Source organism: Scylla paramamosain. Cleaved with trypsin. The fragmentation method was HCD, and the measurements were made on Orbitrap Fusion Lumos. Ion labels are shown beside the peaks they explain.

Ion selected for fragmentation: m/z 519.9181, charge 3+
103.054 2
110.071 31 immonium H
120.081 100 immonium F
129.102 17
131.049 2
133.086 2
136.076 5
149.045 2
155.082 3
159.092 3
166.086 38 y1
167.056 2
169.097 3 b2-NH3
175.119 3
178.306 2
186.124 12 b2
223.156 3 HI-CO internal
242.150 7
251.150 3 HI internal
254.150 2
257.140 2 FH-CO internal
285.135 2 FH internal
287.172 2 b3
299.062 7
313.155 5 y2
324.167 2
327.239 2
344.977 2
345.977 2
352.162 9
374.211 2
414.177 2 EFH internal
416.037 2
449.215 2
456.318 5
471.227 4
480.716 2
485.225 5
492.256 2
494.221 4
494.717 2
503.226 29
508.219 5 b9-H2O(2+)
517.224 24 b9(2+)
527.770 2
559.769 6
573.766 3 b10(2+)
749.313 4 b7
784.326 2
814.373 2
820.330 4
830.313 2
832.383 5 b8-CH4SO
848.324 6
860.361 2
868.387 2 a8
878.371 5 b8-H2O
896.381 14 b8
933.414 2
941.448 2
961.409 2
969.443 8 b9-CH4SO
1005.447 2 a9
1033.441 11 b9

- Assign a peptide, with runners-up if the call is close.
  {"GKTEGM[Oxidation]EFHIVFF": 0.99}

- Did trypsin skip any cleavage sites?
  1 altogether: after K2.

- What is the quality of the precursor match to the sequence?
  Since the calculated m/z is 519.9184, the error works out to -0.6 ppm.

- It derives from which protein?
  Tyrosinase copper-binding domain-containing protein (O3P69_015331, A0AAW0T4M2), residues 626 to 638 (not unique: other genes encoding it, 1).

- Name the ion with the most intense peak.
  m/z 120.081 corresponds to immonium F, i.e. the immonium ion of phenylalanine.